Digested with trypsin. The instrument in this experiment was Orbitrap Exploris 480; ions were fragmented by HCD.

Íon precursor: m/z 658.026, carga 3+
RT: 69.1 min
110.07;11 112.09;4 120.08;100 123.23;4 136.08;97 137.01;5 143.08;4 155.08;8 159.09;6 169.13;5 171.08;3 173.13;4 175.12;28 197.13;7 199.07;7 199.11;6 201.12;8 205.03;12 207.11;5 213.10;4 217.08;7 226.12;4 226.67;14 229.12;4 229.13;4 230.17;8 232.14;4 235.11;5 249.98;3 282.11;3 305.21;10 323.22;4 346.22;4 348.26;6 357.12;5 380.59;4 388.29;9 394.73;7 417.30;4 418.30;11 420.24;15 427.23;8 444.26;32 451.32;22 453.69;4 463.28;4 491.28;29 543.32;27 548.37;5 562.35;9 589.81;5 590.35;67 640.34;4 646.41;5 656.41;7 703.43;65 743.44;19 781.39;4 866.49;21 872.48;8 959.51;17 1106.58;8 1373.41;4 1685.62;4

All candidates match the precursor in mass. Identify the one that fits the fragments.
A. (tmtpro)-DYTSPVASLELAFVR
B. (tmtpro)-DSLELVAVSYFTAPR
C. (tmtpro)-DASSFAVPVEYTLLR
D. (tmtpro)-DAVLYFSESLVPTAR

D

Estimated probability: 99%
Annotated peaks:
120.08 → imm F
136.08 → imm Y
590.35 → b(3)
703.43 → b(4)
444.26 → y(4)
491.28 → b(2)
175.12 → y(1)
543.32 → y(5)
866.49 → b(5)
743.44 → y(7)
959.51 → y(9)
420.24 → b(1)
305.21 → tag ion
562.35 → a(3)
427.23 → y(4)-NH3
1106.58 → y(10)
201.12 → int. SL
872.48 → y(8)
217.08 → int. SE
197.13 → int. VP
656.41 → y(6)
199.07 → int. SE-H2O
199.11 → int. PT
169.13 → int. VP-CO
207.11 → int. FS-CO
235.11 → int. FS
463.28 → a(2)
112.09 → imm R-NH3
229.13 → y(2)-NH3
173.13 → int. SL-CO